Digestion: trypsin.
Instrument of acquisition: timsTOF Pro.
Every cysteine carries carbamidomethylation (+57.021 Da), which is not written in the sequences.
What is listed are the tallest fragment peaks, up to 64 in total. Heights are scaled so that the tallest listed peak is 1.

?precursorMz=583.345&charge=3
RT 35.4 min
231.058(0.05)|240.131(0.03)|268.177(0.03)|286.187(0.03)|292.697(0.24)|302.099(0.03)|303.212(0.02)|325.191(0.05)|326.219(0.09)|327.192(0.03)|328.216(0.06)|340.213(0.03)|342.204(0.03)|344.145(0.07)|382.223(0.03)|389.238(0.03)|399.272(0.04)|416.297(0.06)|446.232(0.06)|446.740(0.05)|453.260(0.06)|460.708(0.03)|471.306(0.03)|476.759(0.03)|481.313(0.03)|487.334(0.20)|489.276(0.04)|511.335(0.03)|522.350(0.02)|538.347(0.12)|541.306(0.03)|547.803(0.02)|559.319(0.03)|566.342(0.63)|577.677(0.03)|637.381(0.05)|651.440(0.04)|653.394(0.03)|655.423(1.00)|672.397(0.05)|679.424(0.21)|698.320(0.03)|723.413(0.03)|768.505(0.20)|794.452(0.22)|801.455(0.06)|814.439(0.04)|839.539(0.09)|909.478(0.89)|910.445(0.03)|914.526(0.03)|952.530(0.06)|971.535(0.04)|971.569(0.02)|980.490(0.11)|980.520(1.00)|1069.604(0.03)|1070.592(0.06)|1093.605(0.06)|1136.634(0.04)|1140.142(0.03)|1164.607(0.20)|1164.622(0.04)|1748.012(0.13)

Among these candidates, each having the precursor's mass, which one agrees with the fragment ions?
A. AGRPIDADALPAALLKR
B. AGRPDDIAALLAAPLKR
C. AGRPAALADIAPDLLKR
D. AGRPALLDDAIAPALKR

D = AGRPALLDDAIAPALKR. b and y ions that find a matching peak: 6 for A, 11 for B, 6 for C and 20 for D.

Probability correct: 99%
Peak assignments: 286.187 -> y2-NH3, 292.697 -> y5++, 302.099 -> int. DDA, 303.212 -> y2, 328.216 -> y6++, 340.213 -> b7++, 342.204 -> int. LLD, 344.145 -> int. LDD, 382.223 -> b4, 399.272 -> y3-NH3, 416.297 -> y3, 446.232 -> b9-H2O++, 453.260 -> b5, 487.334 -> y4, 538.347 -> a6, 566.342 -> b6, 577.677 -> precursor-NH3+++, 655.423 -> y6, 679.424 -> b7, 723.413 -> b15++, 768.505 -> y7, 794.452 -> b8, 839.539 -> y8, 909.478 -> b9, 980.520 -> b10, 1069.604 -> y10, 1093.605 -> b11, 1136.634 -> a12, 1164.622 -> b12, 1748.012 -> precursor